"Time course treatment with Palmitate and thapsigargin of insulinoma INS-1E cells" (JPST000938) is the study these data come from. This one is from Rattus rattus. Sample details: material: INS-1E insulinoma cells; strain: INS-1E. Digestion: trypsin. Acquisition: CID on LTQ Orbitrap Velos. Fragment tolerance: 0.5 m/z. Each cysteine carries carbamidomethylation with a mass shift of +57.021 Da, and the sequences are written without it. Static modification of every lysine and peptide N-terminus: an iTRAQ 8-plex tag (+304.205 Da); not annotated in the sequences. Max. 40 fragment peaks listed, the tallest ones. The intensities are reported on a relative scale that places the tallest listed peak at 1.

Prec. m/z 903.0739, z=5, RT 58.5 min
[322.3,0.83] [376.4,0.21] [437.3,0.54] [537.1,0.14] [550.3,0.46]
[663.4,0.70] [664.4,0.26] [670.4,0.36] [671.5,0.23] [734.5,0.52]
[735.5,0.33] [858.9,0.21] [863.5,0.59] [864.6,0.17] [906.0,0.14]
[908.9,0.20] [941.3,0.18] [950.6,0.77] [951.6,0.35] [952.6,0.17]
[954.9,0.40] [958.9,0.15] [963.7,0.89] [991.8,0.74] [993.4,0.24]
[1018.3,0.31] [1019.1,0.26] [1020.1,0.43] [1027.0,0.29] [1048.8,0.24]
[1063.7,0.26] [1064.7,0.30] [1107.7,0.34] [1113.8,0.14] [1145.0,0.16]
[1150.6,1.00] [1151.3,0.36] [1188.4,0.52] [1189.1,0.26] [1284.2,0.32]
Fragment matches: 322.3 y2 +FR | 437.3 y3 +D | 550.3 y4 +L | 663.4 y5 +I | 734.5 y6 +A | 863.5 y7 +E | 950.6 y8 +S | 1063.7 y9 +I | 537.1 b7^2+ | 906.0 b22^3+ | 954.9 b23^3+ +M[Oxidation] | 1107.7 b27^3+ | 1150.6 b28^3+ +E | 664.4 y5 13C | 864.6 y7 13C | 951.6 y8 13C
Sequence: SHFVLIAGEPLREPVVQHGPFVM[Oxidation]NTNEEISEAILDFR
Confidence: 0.90
Elemental formula: C196[13C]7H316N53[15N]O60S
Monoisotopic mass: 4510.3262 Da
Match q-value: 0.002
Protein: Pirin (Pir, Q5M827)
Order taken from the database: S1-A7, G8-V22, N24-E27, F36-R37